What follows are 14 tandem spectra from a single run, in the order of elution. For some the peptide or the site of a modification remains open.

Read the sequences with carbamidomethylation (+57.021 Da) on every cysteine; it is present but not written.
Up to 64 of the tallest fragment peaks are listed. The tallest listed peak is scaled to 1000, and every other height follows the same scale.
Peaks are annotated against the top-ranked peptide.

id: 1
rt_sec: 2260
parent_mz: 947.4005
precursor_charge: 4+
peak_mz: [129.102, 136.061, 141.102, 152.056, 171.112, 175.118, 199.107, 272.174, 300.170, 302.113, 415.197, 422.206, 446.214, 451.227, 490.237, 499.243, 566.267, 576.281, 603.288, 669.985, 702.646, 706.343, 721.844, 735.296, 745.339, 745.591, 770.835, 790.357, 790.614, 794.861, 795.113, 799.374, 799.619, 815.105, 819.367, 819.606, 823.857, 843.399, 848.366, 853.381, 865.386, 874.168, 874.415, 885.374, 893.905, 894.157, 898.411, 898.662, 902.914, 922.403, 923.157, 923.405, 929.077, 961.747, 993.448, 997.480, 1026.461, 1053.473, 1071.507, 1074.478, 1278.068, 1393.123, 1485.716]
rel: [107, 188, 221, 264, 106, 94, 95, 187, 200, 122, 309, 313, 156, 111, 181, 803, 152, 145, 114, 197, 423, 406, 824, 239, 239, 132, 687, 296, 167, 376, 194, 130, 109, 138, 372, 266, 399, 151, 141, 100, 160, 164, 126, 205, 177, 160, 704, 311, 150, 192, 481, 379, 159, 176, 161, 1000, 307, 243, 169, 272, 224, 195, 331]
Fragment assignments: 175.118 (y(1)+ +R); 706.343 (y(8)+); 843.399 (y(9)+ +H); 422.206 (y(9)++); 997.480 (y(11)+ +PG); 499.243 (y(11)++); 770.835 (y(16)++); 300.170 (b(2)+ +IW); 415.197 (b(3)+ +D); 490.237 (y(11)-H2O++); 576.281 (y(13)-H3PO4++); 721.844 (y(16)-H3PO4++); 1053.473 (y(22)-H3PO4++); 1485.716 (b(15)-H3PO4+); 272.174 (a(2)+)
Ranked matches:
#1 IWDPTPSHT(ph)PAGAATPGRGDT(ph)PGHAT(ph)PGHGGATSSAR	0.25
#2 IWDPT(ph)PSHTPAGAATPGRGDT(ph)PGHAT(ph)PGHGGATSSAR	0.20
#3 IWDPTPS(ph)HTPAGAATPGRGDT(ph)PGHAT(ph)PGHGGATSSAR	0.15
#4 IWDPTPSHTPAGAAT(ph)PGRGDT(ph)PGHAT(ph)PGHGGATSSAR	0.10

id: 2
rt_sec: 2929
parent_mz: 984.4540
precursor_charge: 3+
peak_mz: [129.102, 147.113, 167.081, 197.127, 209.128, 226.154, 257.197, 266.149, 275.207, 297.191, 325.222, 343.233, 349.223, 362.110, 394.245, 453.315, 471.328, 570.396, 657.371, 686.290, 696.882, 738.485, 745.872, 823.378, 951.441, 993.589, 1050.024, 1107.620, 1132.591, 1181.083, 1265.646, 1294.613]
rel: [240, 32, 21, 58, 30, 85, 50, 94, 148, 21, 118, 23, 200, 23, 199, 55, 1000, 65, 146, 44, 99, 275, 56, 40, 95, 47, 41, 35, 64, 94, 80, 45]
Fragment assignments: 147.113 (y(1)+ +K); 275.207 (y(2)+ +K); 471.328 (y(4)+ +PV); 570.396 (y(5)+ +V); 738.485 (y(7)+ +PA); 745.872 (y(13)++); 226.154 (b(2)+ +KP); 394.245 (b(4)+ +PA); 1294.613 (b(12)+); 129.102 (y(1)-H2O+); 257.197 (y(2)-H2O+); 453.315 (y(4)-H2O+); 993.589 (y(9)-H3PO4+); 1107.620 (y(10)-H3PO4+); 696.882 (y(13)-H3PO4++); 1050.024 (y(19)-H3PO4++); 209.128 (b(2)-NH3+); 657.371 (b(7)-H3PO4+); 197.127 (int. PV); 266.149 (int. PPA); 325.222 (int. PVK); 362.110 (int. PPS(ph)); 686.290 (int. PPS(ph)PVQ)
Ranked matches:
#1 KPPAPPS(ph)PVQSQS(ph)PSTNWS(ph)PAVPVKK	0.85
Backbone bonds with an ion: 9 of 25; Order taken from the database: K1-P2, P3-A4, P5-Q12, P14-S19, P20-A21, P23-V24

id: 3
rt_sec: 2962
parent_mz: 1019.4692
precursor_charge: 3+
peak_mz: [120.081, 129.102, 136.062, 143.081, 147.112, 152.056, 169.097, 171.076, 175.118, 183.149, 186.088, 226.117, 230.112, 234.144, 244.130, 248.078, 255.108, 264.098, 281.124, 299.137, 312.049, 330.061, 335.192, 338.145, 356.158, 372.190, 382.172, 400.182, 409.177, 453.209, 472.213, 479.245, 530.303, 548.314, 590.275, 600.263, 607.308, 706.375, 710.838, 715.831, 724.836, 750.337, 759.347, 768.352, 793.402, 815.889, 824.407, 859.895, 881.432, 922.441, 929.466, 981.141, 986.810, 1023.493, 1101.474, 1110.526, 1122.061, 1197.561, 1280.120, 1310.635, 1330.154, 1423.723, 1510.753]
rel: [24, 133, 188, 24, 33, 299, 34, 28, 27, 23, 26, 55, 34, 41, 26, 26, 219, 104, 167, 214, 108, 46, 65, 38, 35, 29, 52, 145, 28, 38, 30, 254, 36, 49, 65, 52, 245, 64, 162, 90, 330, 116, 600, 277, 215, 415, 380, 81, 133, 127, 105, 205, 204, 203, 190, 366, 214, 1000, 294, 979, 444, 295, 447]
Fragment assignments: 147.112 (y(1)+ +K); 234.144 (y(2)+ +S); 335.192 (y(3)+ +T); 479.245 (y(5)+ +GS); 607.308 (y(6)+ +Q); 706.375 (y(7)+ +V); 793.402 (y(8)+ +S); 922.441 (y(9)+ +E); 1023.493 (y(10)+ +T); 1110.526 (y(11)+ +S); 1197.561 (y(12)+ +S); 1310.635 (y(13)+ +I); 1423.723 (y(14)+ +I); 1510.753 (y(15)+ +S); 824.407 (y(16)++ +H); 1280.120 (y(24)++); 129.102 (y(1)-H2O+); 590.275 (y(6)-NH3+); 453.209 (y(9)-NH3++); 815.889 (y(16)-NH3++); 171.076 (b(2)-H3PO4+); 299.137 (b(3)-H3PO4+); 400.182 (b(4)-H3PO4+); 600.263 (b(6)-H3PO4+); 1101.474 (b(10)-H3PO4+); 724.836 (b(13)-H3PO4++); 768.352 (b(14)-H3PO4++); 881.432 (b(16)-H3PO4++); 986.810 (p-H3PO4+++); 186.088 (int. QG); 230.112 (int. TQ); 244.130 (int. DK); 372.190 (int. SVQG); 548.314 (int. PLHSI)
Ranked matches:
#1 S(ph)TQTAEDKEEPLHSIISSTESVQGSTSK	0.60
#2 ST(ph)QTAEDKEEPLHSIISSTESVQGSTSK	0.30
#3 STQT(ph)AEDKEEPLHSIISSTESVQGSTSK	0.10

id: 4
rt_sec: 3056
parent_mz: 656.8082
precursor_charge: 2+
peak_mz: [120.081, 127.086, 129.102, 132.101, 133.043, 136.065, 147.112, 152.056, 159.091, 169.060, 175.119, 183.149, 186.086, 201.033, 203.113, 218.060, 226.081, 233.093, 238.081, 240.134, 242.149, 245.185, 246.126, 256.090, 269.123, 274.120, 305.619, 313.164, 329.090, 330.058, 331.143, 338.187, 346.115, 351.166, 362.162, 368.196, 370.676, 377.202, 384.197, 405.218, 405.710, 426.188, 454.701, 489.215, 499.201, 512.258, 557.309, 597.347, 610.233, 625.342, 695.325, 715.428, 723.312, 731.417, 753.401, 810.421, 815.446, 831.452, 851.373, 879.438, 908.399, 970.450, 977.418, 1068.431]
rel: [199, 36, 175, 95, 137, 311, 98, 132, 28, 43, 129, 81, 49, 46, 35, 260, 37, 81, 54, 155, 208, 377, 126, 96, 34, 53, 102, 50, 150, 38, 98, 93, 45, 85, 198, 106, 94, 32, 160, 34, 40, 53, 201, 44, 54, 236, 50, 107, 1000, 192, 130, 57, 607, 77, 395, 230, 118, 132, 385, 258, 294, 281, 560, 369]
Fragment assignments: 132.101 (y(1)+ +L); 245.185 (y(2)+ +L); 405.218 (y(3)+ +C); 831.452 (y(7)+); 610.233 (b(5)+); 305.619 (b(5)++); 723.312 (b(6)+ +L); 362.162 (b(6)++); 851.373 (b(7)+ +Q); 426.188 (b(7)++); 908.399 (b(8)+ +G); 454.701 (b(8)++); 1068.431 (b(9)+ +C); 313.164 (b(3)-H3PO4+); 384.197 (b(4)-H3PO4+); 512.258 (b(5)-H3PO4+); 625.342 (b(6)-H3PO4+); 753.401 (b(7)-H3PO4+); 377.202 (b(7)-H3PO4++); 810.421 (b(8)-H3PO4+); 405.710 (b(8)-H3PO4++); 970.450 (b(9)-H3PO4+); 695.325 (a(6)+); 186.086 (int. QG); 218.060 (int. GC); 242.149 (int. QL); 246.126 (int. CL-CO); 274.120 (int. CL); 331.143 (int. GCL); 346.115 (int. QGC); 133.043 (immonium C(cam))
Ranked matches:
#1 RSS(ph)AQLQGCLL	0.60
#2 RS(ph)SAQLQGCLL	0.40

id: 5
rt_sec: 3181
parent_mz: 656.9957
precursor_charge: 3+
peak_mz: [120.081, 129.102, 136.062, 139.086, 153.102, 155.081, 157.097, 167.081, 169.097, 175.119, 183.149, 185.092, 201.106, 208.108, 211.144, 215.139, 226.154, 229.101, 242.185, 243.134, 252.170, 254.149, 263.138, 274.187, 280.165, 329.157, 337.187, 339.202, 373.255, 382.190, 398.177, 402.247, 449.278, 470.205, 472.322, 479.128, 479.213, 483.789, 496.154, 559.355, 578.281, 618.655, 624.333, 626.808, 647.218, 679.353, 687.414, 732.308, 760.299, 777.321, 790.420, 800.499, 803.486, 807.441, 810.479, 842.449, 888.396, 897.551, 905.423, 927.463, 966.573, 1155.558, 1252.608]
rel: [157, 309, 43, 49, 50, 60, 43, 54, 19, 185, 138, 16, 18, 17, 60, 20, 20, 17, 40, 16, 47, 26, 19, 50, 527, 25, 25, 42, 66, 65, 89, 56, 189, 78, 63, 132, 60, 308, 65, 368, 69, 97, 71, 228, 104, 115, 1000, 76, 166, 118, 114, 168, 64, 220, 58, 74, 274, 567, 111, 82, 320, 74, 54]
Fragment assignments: no assignments
Ranked matches: not identified

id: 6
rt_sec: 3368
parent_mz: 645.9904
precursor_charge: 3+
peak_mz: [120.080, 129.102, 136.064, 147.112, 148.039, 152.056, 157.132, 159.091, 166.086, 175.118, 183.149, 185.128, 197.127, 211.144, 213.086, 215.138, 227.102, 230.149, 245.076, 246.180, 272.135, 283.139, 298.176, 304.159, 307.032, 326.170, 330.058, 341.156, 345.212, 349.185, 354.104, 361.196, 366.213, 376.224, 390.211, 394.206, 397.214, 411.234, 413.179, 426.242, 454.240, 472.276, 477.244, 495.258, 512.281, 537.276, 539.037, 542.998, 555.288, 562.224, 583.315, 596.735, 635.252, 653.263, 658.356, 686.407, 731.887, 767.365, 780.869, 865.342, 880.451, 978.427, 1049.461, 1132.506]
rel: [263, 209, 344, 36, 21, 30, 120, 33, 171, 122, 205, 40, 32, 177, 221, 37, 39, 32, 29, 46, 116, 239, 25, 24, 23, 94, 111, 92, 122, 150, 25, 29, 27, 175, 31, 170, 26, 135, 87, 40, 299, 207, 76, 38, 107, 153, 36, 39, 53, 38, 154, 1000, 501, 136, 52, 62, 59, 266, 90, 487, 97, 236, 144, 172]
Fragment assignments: 166.086 (y(1)+ +F); 376.224 (y(3)+ +PL); 658.356 (y(6)+ +PGQ); 272.135 (b(2)+ +RD); 653.263 (b(5)+ +S(ph)IT); 865.342 (b(7)+ +PD); 978.427 (b(8)+ +I); 1049.461 (b(9)+ +A); 780.869 (b(14)++); 341.156 (b(3)-H3PO4+); 454.240 (b(4)-H3PO4+); 555.288 (b(5)-H3PO4+); 635.252 (b(5)-H2O+); 767.365 (b(7)-H3PO4+); 880.451 (b(8)-H3PO4+); 1132.506 (b(10)-H2O+); 731.887 (b(14)-H3PO4++); 157.132 (int. IA-CO); 183.149 (int. PL-CO); 185.128 (int. IA); 197.127 (int. IT-H2O); 211.144 (int. PL); 213.086 (int. PD); 215.138 (int. IT); 230.149 (int. TK); 283.139 (int. PGQ); 326.170 (int. PDI); 411.234 (int. KPGQ); 120.080 (immonium F)
Ranked matches:
#1 RDS(ph)ITPDIATKPGQPLF	0.98
Backbone bonds with an ion: 8 of 16; Order taken from the database: R1-D2, S3-T5, P6-D7, T10-K11, P12-Q14, P15-L16

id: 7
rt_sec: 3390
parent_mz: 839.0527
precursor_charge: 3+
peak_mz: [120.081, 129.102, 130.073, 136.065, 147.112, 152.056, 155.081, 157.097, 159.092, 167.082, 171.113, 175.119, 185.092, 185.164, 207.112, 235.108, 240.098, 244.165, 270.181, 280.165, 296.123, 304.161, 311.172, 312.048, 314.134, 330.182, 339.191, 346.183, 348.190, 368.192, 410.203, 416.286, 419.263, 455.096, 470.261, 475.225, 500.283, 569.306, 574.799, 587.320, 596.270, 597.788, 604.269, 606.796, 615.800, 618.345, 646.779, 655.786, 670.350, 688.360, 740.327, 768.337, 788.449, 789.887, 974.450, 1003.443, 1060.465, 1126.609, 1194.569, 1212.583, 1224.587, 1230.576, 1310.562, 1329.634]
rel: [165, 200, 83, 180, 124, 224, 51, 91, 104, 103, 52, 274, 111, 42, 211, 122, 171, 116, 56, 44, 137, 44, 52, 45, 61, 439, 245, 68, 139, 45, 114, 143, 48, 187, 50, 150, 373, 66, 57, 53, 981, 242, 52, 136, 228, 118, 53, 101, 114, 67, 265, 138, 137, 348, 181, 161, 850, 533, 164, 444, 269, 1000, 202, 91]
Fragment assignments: 175.119 (y(1)+ +R); 304.161 (y(2)+ +E); 500.283 (y(4)+ +PV); 1310.562 (y(11)+); 655.786 (y(11)++); 235.108 (b(2)+ +SF); 569.306 (y(5)-H3PO4+); 670.350 (y(6)-H3PO4+); 1212.583 (y(11)-H3PO4+); 606.796 (y(11)-H3PO4++); 646.779 (y(11)-H2O++); 207.112 (a(2)+); 270.181 (int. IGV); 296.123 (int. PSE-H2O); 314.134 (int. PSE); 120.081 (immonium F)
Ranked matches:
#1 SFNSDSPSIIGVPSETQTS(ph)PVER picked at isotope +1	0.40
#2 SFNSDSPSIIGVPSET(ph)QTSPVER picked at isotope +1	0.20
#3 SFNSDSPSIIGVPSETQT(ph)SPVER picked at isotope +1	0.15
#4 SFNSDSPSIIGVPS(ph)ETQTSPVER picked at isotope +1	0.10

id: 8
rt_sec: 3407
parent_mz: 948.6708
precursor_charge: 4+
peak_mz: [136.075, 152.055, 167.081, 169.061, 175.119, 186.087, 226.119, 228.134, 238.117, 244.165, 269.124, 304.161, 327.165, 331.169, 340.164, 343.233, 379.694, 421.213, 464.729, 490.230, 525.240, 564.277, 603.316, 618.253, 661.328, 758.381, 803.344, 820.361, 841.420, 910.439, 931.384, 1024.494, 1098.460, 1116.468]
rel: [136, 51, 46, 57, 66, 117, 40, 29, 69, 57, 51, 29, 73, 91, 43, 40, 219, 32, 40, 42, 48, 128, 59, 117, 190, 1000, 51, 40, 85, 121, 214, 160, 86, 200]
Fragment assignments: 175.119 (y(1)+ +R); 304.161 (y(2)+ +E); 564.277 (y(4)+ +PY); 661.328 (y(5)+ +P); 331.169 (y(5)++); 758.381 (y(6)+ +P); 379.694 (y(6)++); 186.087 (b(2)+ +GQ); 340.164 (b(4)+ +PG); 525.240 (b(6)+ +NA); 931.384 (b(10)+); 1116.468 (b(12)+ +GQ); 841.420 (y(7)-H3PO4+); 421.213 (y(7)-H3PO4++); 464.729 (y(8)-H3PO4++); 169.061 (b(2)-NH3+); 1098.460 (b(12)-H2O+); 226.119 (int. QP); 228.134 (int. GAV); 269.124 (int. PGN); 327.165 (int. PSAA); 490.230 (int. PSAAY); 603.316 (int. PSAAYL); 618.253 (int. PGNAYD); 136.075 (immonium Y)
Ranked matches:
#1 GQPGNAYDGAGQPSAAYLSM(ox)SQGAVANANST(ph)PPPYER picked at isotope +1	0.85
Backbone bonds with an ion: 10 of 36; Order taken from the database: G1-Q2, P3-G4, N5-A6, Y7-A10, G11-Q12, P13-T31, P34-Y35

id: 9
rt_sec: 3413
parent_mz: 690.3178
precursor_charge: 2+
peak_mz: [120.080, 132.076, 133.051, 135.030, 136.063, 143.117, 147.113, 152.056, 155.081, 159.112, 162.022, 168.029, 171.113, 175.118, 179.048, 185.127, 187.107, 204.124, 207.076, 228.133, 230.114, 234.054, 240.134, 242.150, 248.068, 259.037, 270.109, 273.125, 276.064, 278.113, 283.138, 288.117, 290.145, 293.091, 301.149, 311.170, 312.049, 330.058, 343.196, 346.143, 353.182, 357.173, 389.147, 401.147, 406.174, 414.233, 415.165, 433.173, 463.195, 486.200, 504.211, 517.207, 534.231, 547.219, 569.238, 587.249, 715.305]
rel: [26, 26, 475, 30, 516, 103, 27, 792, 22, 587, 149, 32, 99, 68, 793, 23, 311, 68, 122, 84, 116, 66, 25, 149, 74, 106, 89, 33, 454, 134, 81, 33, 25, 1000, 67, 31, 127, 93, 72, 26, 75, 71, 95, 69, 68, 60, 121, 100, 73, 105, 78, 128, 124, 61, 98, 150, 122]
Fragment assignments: 179.048 (y(1)+ +C); 293.091 (y(2)+ +N); 406.174 (y(3)+ +L); 463.195 (y(4)+ +G); 534.231 (y(5)+ +A); 187.107 (b(2)+ +SV); 433.173 (b(4)+ +MD); 504.211 (b(5)+ +A); 276.064 (y(2)-NH3+); 389.147 (y(3)-NH3+); 517.207 (y(5)-NH3+); 415.165 (b(4)-H2O+); 486.200 (b(5)-H2O+); 587.249 (b(6)-H2O+); 715.305 (b(7)-H2O+); 159.112 (a(2)+); 143.117 (int. GL-CO); 171.113 (int. GL); 185.127 (int. IA); 228.133 (int. LN); 230.114 (int. TQ); 242.150 (int. QI); 270.109 (int. DAT-H2O); 283.138 (int. ATQ-H2O); 288.117 (int. DAT); 301.149 (int. ATQ); 343.196 (int. TQI); 346.143 (int. VMD); 414.233 (int. ATQI)
Ranked matches:
#1 SVMDATQIAGLNC	0.99
Backbone bonds with an ion: 8 of 12; Order taken from the database: S1-V2, M3-D4, T6-I8

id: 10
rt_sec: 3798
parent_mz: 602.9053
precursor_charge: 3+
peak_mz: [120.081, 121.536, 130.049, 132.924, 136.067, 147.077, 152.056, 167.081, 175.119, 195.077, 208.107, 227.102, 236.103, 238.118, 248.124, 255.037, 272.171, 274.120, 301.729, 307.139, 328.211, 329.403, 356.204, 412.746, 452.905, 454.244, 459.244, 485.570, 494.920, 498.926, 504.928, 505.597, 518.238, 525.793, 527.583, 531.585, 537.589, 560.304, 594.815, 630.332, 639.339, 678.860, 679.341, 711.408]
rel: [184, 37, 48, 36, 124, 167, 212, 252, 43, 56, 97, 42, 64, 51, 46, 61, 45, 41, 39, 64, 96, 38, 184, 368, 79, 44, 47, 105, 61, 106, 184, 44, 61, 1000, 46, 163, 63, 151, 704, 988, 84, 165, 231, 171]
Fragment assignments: 175.119 (y(1)+ +R); 272.171 (y(2)+ +P); 711.408 (y(5)+ +PWR); 356.204 (y(5)++); 412.746 (y(6)++ +L); 525.793 (y(8)++ +PE); 560.304 (y(9)-H3PO4++); 639.339 (y(11)-H3PO4++)
Ranked matches:
#1 S(ph)S(ph)PASS(ph)PELPWRPR	0.70
#2 SS(ph)PAS(ph)S(ph)PELPWRPR	0.20
#3 S(ph)SPAS(ph)S(ph)PELPWRPR	0.05

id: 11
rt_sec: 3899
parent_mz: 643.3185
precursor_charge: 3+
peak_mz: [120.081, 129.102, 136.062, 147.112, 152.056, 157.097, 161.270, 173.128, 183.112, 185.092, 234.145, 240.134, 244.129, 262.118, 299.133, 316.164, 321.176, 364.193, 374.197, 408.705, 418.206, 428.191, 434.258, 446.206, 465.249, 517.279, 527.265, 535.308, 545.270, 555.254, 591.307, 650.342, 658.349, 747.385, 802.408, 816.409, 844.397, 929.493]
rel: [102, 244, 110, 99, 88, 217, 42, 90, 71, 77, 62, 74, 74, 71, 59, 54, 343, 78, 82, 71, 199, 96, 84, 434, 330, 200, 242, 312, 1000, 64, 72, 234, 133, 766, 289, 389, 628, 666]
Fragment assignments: 147.112 (y(1)+ +K); 234.145 (y(2)+ +S); 321.176 (y(3)+ +S); 434.258 (y(4)+ +I); 535.308 (y(5)+ +T); 650.342 (y(6)+ +D); 747.385 (y(7)+ +P); 374.197 (y(7)++); 185.092 (b(2)+ +PS); 299.133 (b(4)+ +GG); 446.206 (b(5)+ +F); 545.270 (b(6)+ +V); 658.349 (b(7)+ +I); 802.408 (b(9)+ +SG); 129.102 (y(1)-H2O+); 816.409 (y(8)-H3PO4+); 408.705 (y(8)-H3PO4++); 929.493 (y(9)-H3PO4+); 465.249 (y(9)-H3PO4++); 555.254 (y(10)-NH3++); 428.191 (b(5)-H2O+); 527.265 (b(6)-H2O+); 157.097 (a(2)+); 418.206 (a(5)+); 517.279 (a(6)+); 244.129 (int. SGV); 262.118 (int. GGF); 120.081 (immonium F)
Ranked matches:
#1 PSGGFVISGVLS(ph)PDTISSK	0.99
Backbone bonds with an ion: 13 of 18; Order taken from the database: P1-S2, S8-G9, V10-S12

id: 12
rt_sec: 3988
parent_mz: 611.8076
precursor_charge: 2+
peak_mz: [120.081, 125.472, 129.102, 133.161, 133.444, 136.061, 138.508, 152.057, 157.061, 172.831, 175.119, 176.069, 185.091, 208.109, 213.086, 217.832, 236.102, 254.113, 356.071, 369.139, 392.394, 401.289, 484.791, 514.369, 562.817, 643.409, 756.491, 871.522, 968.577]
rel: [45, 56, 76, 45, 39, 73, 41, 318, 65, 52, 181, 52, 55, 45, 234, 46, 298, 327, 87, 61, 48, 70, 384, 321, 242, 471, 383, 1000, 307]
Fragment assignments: 175.119 (y(1)+ +R); 401.289 (y(3)+ +LL); 514.369 (y(4)+ +L); 643.409 (y(5)+ +E); 756.491 (y(6)+ +L); 871.522 (y(7)+ +D); 968.577 (y(8)+ +P); 484.791 (y(8)++); 157.061 (b(2)-H3PO4+); 254.113 (b(3)-H3PO4+); 369.139 (b(4)-H3PO4+); 562.817 (p-H3PO4++); 185.091 (int. PD-CO); 213.086 (int. PD)
Ranked matches:
#1 SS(ph)PDLELLLR	0.85
#2 S(ph)SPDLELLLR	0.15
Backbone bonds with an ion: 7 of 9; Order taken from the database: S1-S2

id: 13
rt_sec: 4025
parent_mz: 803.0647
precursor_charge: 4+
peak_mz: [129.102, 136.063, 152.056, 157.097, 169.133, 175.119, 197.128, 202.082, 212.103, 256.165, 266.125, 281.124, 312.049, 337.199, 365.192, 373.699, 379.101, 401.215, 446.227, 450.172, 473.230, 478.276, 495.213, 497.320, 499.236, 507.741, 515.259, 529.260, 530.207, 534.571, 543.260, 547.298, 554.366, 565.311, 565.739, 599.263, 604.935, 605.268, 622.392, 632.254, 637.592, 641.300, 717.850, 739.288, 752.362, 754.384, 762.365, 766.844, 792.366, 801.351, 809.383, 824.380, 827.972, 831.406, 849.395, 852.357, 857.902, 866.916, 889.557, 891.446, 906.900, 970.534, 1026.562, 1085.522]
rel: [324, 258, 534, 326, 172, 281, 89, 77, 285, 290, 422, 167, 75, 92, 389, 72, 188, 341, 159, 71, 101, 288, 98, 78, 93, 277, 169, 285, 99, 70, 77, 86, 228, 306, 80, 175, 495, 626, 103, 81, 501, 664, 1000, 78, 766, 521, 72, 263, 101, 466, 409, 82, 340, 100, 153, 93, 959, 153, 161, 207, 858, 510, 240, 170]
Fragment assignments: 175.119 (y(1)+ +R); 401.215 (y(3)+ +PE); 515.259 (y(4)+ +N); 739.288 (y(6)+ +GS(ph)); 852.357 (y(7)+ +I); 495.213 (y(8)++ +H); 766.844 (y(13)++); 637.592 (y(16)+++ +PNS(ph)); 266.125 (b(3)+ +AGH); 365.192 (b(4)+ +V); 478.276 (b(5)+ +L); 565.311 (b(6)+ +S); 641.300 (y(6)-H3PO4+); 754.384 (y(7)-H3PO4+); 891.446 (y(8)-H3PO4+); 446.227 (y(8)-H3PO4++); 717.850 (y(13)-H3PO4++); 801.351 (y(14)-H3PO4++); 906.900 (y(16)-H3PO4++); 547.298 (b(6)-H2O+); 565.739 (b(12)-H3PO4++); 337.199 (a(4)+); 212.103 (int. PN); 379.101 (int. PNS(ph))
Ranked matches:
#1 AGHVLSSS(ph)AGNS(ph)APNS(ph)PMAMLHIGS(ph)NPER	0.35
#2 AGHVLSS(ph)SAGNS(ph)APNS(ph)PMAMLHIGS(ph)NPER	0.30
#3 AGHVLSS(ph)S(ph)AGNSAPNS(ph)PMAMLHIGS(ph)NPER	0.25

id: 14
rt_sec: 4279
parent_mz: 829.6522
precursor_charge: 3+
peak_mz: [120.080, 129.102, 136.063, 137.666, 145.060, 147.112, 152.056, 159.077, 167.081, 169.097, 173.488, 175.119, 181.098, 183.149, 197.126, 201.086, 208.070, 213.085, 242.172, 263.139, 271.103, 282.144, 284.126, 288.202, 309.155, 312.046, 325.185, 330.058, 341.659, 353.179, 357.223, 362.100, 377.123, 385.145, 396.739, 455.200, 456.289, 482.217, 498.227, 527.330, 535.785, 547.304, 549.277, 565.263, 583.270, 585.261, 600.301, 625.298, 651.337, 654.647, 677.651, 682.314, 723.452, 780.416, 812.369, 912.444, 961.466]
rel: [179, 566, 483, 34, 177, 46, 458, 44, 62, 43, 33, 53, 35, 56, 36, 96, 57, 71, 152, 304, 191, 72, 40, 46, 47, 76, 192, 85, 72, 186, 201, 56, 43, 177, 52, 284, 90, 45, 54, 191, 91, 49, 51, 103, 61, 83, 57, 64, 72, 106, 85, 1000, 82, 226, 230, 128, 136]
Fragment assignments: 271.103 (y(2)+ +HD); 385.145 (y(3)+ +N); 498.227 (y(4)+ +I); 585.261 (y(5)+ +S); 682.314 (y(6)+ +P); 341.659 (y(6)++); 535.785 (y(9)++ +LKF); 600.301 (y(10)++ +E); 145.060 (b(2)+ +SG); 284.126 (y(5)-H2O++); 912.444 (y(16)-H3PO4++); 549.277 (int. PSINH); 120.080 (immonium F)
Ranked matches:
#1 SGSS(ph)S(ph)PDS(ph)EITELKFPSINHD	0.20
#2 SGS(ph)SS(ph)PDS(ph)EITELKFPSINHD	0.20
#3 SGSS(ph)S(ph)PDSEIT(ph)ELKFPSINHD	0.10
#4 SGS(ph)SS(ph)PDSEIT(ph)ELKFPSINHD	0.10

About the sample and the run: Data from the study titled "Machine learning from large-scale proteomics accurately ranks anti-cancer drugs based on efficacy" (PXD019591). Organism(s): Homo sapiens. Proteins were digested with trypsin. Instrument | Q Exactive Plus.